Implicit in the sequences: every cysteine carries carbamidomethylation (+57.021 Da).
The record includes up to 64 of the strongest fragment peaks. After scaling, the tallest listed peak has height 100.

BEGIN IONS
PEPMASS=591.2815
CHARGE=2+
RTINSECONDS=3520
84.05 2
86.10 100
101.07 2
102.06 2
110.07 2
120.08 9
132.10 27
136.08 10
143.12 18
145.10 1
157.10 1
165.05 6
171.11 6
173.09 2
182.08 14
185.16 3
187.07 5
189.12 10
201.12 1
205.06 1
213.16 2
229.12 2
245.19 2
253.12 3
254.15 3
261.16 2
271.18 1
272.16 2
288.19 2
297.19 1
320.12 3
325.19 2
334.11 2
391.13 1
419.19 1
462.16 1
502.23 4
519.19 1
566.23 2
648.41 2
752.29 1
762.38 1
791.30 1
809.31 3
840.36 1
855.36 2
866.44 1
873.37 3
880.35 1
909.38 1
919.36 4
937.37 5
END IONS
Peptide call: DGFVM(+15.99)GEGAGII - fair; or DGFVM(+15.99)GEGAGIL - speculative
Observed mass: 1180.548 Da
Ion assignments for the first candidate: y1 at 132.10, y2 at 245.19, b3 at 320.12, b4 at 419.19, b5 at 566.23, b7 at 752.29, b8 at 809.31, b9 at 880.35, b10 at 937.37, b5-CH4SO at 502.23, b8-H2O at 791.30, b10-CH4SO at 873.37, b10-H2O at 919.36, a10 at 909.38, internal GI-CO at 143.12, internal GI at 171.11, internal GE at 187.07, internal M(+15.99)G at 205.06, internal M(+15.99)GE at 334.11, internal M(+15.99)GEG at 391.13, imm. E-H2O at 84.05, imm. L/I at 86.10, imm. E at 102.06, imm. F at 120.08

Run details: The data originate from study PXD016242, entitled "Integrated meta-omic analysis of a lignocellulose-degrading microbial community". Sample details: organism: SEM1b microbial consortium (Ruminiclostridium thermocellum, Coprothermobacter proteolyticus, Methanothermobacter thermautotrophicus and others); material: cells from culture; medium: spruce cellulose medium; time: 38 h. Protein digestion was performed with trypsin. The measurements used Q Exactive as the mass spectrometer and HCD for fragmentation.